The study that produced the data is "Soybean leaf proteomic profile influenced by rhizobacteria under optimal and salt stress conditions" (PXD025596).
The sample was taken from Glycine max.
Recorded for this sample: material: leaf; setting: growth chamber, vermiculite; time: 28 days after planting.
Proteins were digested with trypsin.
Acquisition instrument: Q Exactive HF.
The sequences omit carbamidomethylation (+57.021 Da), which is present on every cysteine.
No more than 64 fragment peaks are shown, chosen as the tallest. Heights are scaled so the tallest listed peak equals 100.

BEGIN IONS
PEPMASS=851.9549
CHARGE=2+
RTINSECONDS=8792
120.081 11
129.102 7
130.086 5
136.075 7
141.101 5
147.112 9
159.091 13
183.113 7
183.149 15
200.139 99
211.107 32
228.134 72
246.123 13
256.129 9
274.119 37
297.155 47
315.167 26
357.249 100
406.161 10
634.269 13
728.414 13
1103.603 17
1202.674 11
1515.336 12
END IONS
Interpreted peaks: Imm-F at 120.081 | y1-H2O at 129.102 | y1-NH3 at 130.086 | y1 at 147.112 | Imm-W at 159.091 | a2 at 200.139 | b2-NH3 at 211.107 | b2 at 228.134 | internal-SW-CO at 246.123 | internal-SW at 274.119 | b3-H2O at 297.155 | b3 at 315.167 | y3 at 357.249 | internal-FEE at 406.161 | y6 at 728.414 | y9 at 1103.603 | y10 at 1202.674
Assignment: NLSWVDIFEEIPIK
Match probability: 99%
Molecular formula: C81H123N17O23; Theoretical neutral mass: 1701.8978 Da; Intensity explained: 88%; Bonds covered: 7 of 13; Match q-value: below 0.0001; Residues whose order the peaks leave open: N1-L2, D6-F8, E9-I11, P12-I13